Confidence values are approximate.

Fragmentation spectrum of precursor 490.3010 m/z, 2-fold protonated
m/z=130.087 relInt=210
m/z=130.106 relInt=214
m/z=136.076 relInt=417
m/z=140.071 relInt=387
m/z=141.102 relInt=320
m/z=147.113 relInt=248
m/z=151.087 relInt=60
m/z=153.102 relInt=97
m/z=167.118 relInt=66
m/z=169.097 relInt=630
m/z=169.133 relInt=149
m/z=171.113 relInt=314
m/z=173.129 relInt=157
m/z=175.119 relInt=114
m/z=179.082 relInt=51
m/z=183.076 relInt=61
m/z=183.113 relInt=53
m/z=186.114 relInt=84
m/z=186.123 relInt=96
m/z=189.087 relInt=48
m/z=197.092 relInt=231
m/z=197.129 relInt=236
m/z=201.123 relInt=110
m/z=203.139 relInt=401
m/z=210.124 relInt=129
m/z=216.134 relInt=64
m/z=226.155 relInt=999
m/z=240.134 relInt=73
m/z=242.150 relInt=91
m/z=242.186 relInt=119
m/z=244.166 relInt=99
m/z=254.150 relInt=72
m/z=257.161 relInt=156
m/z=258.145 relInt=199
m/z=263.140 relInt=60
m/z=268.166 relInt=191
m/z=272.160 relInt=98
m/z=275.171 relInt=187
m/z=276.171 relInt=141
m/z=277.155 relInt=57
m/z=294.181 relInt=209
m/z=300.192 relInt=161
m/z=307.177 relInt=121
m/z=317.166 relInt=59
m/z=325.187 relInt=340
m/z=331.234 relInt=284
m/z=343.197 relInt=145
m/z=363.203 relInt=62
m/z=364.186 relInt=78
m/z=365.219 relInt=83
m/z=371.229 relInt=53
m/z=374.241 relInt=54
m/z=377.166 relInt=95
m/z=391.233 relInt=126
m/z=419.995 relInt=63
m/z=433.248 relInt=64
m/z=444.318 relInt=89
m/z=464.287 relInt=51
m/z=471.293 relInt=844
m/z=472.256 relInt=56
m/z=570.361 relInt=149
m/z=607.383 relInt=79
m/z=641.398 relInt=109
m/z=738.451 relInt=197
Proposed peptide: GALPAVPVQK (very high)
Theoretical neutral mass: 978.5862 Da; Precursor error: +1.3 ppm; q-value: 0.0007; Order not shown by the fragments: G1-L3
Peak assignments: 147.113: y1 +K, 275.171: y2 +Q, 374.241: y3 +V, 471.293: y4 +P, 570.361: y5 +V, 641.398: y6 +A, 738.451: y7 +P, 242.150: b3 +GAL, 130.087: y1-NH3, 257.161: y2-H2O, 258.145: y2-NH3, 268.166: internal PAV, 325.187: internal PVQ, 365.219: internal PAVP, 464.287: internal PAVPV

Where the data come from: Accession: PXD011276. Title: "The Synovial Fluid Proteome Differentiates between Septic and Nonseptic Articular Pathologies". Species sampled: Equus caballus. Sample details: material: synovial fluid; health: healthy; collection: post mortem, abattoir; extract: ProteoMiner low-abundance protein enrichment, on-bead tryptic digest. Proteolysis was carried out with trypsin. What were the spectra measured on? Q Exactive.